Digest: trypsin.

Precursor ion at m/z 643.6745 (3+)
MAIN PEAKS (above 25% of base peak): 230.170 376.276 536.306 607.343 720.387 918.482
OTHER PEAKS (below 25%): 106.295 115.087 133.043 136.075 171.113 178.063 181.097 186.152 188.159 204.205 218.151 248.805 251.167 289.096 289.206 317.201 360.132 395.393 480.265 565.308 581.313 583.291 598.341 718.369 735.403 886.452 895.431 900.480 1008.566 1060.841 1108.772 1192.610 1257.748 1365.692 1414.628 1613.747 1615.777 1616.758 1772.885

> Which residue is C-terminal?
Lysine (K)

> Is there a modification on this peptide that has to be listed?
Yes, the peptide has a TMT 6/10/11-plex tag on the N-terminus, carbamidomethylation on C8, carbamidomethylation on C11 and a TMT 6/10/11-plex tag on K12.

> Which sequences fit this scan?
[+229.1629]-SYTRPTVC[+57.0215]QAC[+57.0215]K[+229.1629] (99%)

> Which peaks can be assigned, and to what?
376.276 (y1) | 536.306 (y2) | 607.343 (y3) | 735.403 (y4) | 895.431 (y5) | 1192.610 (y8) | 317.201 (b1) | 480.265 (b2) | 581.313 (b3) | 718.369 (y4-NH3) | 720.387 (b4-NH3) | 918.482 (b6-NH3) | 289.206 (a1) | 289.096 (C[+57.0215]Q internal) | 360.132 (C[+57.0215]QA internal) | 133.043 (C(cam) immonium) | 136.075 (Y immonium) | 230.170 (intact tag)

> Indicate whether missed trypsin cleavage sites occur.
No, none.

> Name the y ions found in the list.
y1, y2, y3, y4, y5 and y8.

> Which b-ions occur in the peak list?
b1, b2 and b3.

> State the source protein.
Serine/threonine-protein kinase D2 (PRKD2, Q9BZL6), residues 271 to 282.